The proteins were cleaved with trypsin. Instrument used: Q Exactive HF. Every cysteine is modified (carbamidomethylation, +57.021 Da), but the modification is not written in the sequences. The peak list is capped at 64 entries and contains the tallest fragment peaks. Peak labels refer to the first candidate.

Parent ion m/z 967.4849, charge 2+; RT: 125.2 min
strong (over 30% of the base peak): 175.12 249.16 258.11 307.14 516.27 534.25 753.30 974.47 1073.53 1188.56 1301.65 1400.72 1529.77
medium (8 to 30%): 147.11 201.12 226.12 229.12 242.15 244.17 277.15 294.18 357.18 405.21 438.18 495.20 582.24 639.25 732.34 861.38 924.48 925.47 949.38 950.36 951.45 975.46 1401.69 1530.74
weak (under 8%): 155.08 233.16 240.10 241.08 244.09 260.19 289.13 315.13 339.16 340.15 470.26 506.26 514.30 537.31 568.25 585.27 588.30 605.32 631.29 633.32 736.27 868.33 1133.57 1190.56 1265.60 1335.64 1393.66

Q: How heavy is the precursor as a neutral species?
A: 1932.955 Da, where the mass equals 2 times (m/z − 1.00728).

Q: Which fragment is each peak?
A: {"175.12": "y1", "516.27": "y4", "631.29": "y5", "732.34": "y6", "861.38": "y7", "974.47": "y8", "1073.53": "y9", "1188.56": "y10", "1301.65": "y11", "1400.72": "y12", "1529.77": "y13", "277.15": "b2", "405.21": "b3", "534.25": "b4", "633.32": "b5", "1401.69": "b12-17", "249.16": "a2", "506.26": "a4", "605.32": "a5", "201.12": "int EV-28", "229.12": "int EV", "240.10": "int QE-18", "242.15": "int LQ", "258.11": "int QE", "339.16": "int QEV-18", "357.18": "int QEV", "470.26": "int LQEV"}

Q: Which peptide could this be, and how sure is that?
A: YLQEVIDVLETDGHFR 99%

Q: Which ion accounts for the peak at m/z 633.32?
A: The ion b5 accounts for m/z 633.32: the first 5 residues (YLQEV), charge 1+.

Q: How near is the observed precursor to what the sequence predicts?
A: The m/z should be 967.4863 in theory, so the error is -1.5 ppm.

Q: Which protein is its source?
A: Nucleobindin-1 (NUCB1, Q02818), residues 54 to 69.